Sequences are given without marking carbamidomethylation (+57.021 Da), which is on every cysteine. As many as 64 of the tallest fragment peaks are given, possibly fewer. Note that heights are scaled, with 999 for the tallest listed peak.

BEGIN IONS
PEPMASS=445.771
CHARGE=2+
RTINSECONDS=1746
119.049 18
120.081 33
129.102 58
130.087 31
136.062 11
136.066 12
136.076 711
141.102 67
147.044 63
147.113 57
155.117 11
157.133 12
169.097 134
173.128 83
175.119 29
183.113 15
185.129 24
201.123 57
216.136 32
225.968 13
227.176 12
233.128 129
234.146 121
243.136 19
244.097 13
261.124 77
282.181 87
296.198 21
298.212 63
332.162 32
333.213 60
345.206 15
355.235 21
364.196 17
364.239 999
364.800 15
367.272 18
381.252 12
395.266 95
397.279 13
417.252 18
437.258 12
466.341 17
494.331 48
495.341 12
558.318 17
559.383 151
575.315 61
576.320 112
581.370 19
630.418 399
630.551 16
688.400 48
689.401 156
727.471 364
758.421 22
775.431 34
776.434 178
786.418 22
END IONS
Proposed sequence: YPAILVSK - 0.99
Mods: none
Elemental formula: C43H71N9O11
Calculated mass: 889.5273 Da
Cleavages seen: 6 of 7
Residues the ladder does not order: none
Fragment ions: {"y1-18": 129.102, "y1-17": 130.087, "imm(Y)": 136.076, "int. PA-28": 141.102, "y1": 147.113, "int. AI-28": 157.133, "int. PA": 169.097, "int. AI": 185.129, "y2-18": 216.136, "int. IL": 227.176, "a2": 233.128, "y2": 234.146, "b2": 261.124, "int. PAI": 282.181, "int. AIL": 298.212, "b3": 332.162, "y3": 333.213, "y7-18^2": 355.235, "y7^2": 364.239, "int. PAIL": 395.266, "int. AILV": 397.279, "prec-17^2": 437.258, "int. PAILV": 494.331, "y5": 559.383, "int. PAILVS": 581.370, "y6": 630.418, "y7": 727.471}

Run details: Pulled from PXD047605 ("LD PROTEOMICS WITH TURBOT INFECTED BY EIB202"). The sample is from Scophthalmus maximus. Recorded for this sample: material: liver lipid droplets; time: 48 hours post-injection; treatment: PBS injection (control). Digest: trypsin. The fragmentation method was HCD, and the measurements were made on Q Exactive HF.